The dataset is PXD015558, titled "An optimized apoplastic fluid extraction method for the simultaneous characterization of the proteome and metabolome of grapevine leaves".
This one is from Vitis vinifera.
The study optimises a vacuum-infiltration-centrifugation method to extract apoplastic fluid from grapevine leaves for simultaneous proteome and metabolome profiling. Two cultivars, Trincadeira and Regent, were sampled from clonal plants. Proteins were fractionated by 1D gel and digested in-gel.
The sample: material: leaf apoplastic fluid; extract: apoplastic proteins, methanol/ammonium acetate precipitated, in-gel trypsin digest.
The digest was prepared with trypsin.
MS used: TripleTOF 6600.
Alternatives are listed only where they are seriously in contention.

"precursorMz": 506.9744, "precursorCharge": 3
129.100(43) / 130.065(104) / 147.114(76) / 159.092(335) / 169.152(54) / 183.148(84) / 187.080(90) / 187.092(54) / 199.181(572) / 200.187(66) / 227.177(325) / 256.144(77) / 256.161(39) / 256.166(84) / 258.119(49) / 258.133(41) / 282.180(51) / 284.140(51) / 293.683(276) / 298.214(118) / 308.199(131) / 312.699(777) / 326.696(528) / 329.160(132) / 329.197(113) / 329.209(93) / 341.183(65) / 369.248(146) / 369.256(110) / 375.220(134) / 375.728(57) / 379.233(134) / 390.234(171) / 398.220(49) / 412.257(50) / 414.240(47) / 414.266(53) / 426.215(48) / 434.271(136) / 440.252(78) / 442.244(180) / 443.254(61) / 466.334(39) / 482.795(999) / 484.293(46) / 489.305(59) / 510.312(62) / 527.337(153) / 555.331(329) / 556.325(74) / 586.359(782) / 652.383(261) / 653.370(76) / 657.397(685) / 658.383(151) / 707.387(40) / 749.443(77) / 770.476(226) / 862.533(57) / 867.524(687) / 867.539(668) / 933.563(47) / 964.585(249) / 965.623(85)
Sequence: ILAAWPPIAPVSGVK
Confidence in the match: 99%
Mods: none; Monoisotopic mass: 1517.8970 Da; Share of listed intensity explained: 69%; Residues the ladder does not order: S12-V14
Peak annotations:
129.100(43) y1-H2O / 130.065(104) ? / 147.114(76) y1 / 159.092(335) immonium W / 169.152(54) ? / 183.148(84) ? / 187.080(90) ? / 187.092(54) ? / 199.181(572) a2 / 200.187(66) a2 isotope / 227.177(325) b2 / 256.144(77) internal-WP-CO / 256.161(39) ? / 256.166(84) internal-LAA / 258.119(49) ? / 258.133(41) ? / 282.180(51) internal-PIA / 284.140(51) internal-WP / 293.683(276) y6++ / 298.214(118) b3 / 308.199(131) internal-PPI / 312.699(777) ? / 326.696(528) ? / 329.160(132) internal-AAW / 329.197(113) y7++ / 329.209(93) ? / 341.183(65) internal-PVSG / 369.248(146) b4 / 369.256(110) ? / 375.220(134) ? / 375.728(57) ? / 379.233(134) internal-PPIA / 390.234(171) y4 / 398.220(49) ? / 412.257(50) ? / 414.240(47) ? / 414.266(53) ? / 426.215(48) internal-AAWP / 434.271(136) y9++ / 440.252(78) internal-PVSGV / 442.244(180) internal-LAAW / 443.254(61) internal-LAAW isotope / 466.334(39) ? / 482.795(999) y10++ / 484.293(46) ? / 489.305(59) y5 / 510.312(62) ? / 527.337(153) a5 / 555.331(329) b5 / 556.325(74) b5 isotope / 586.359(782) y6 / 652.383(261) b6 / 653.370(76) ? / 657.397(685) y7 / 658.383(151) ? / 707.387(40) ? / 749.443(77) b7 / 770.476(226) y8 / 862.533(57) b8 / 867.524(687) y9 / 867.539(668) ? / 933.563(47) b9 / 964.585(249) y10 / 965.623(85) ?